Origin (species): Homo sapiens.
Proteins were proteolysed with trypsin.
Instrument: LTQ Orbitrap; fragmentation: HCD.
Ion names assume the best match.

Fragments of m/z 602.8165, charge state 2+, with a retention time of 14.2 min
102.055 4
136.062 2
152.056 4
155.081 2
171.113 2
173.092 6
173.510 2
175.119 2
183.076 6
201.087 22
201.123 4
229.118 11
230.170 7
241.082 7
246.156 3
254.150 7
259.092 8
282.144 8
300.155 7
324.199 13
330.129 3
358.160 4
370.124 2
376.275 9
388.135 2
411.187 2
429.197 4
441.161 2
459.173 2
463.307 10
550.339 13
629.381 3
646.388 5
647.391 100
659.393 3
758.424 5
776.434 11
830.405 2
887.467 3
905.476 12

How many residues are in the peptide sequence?
It contains 9 residues.

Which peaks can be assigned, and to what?
* 376.275 = y1 +K[TMT6plex]
* 463.307 = y2 +S
* 550.339 = y3 +S
* 647.391 = y4 +P
* 324.199 = y4 2+
* 776.434 = y5 +E
* 905.476 = y6 +E
* 201.087 = b2 +EA
* 300.155 = b3 +V
* 429.197 = b4 +E
* 629.381 = y4-H2O
* 758.424 = y5-H2O
* 887.467 = y6-H2O
* 183.076 = b2-H2O
* 282.144 = b3-H2O
* 411.187 = b4-H2O
* 102.055 = a1
* 173.092 = a2
* 171.113 = internal AV
* 201.123 = internal VE-CO
* 229.118 = internal VE
* 241.082 = internal EE-H2O
* 259.092 = internal EE
* 358.160 = internal VEE
* 230.170 = whole tag

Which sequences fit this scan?
#1 EAVEEPSSK[TMT6plex] [secure, 99%]

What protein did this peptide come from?
Chromogranin-A (CHGA, P10645), residues 119 to 127.

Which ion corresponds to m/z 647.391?
The m/z 647.391 peak is y4, meaning the last 4 residues (PSSK), charge 1+.

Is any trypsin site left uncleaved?
None present.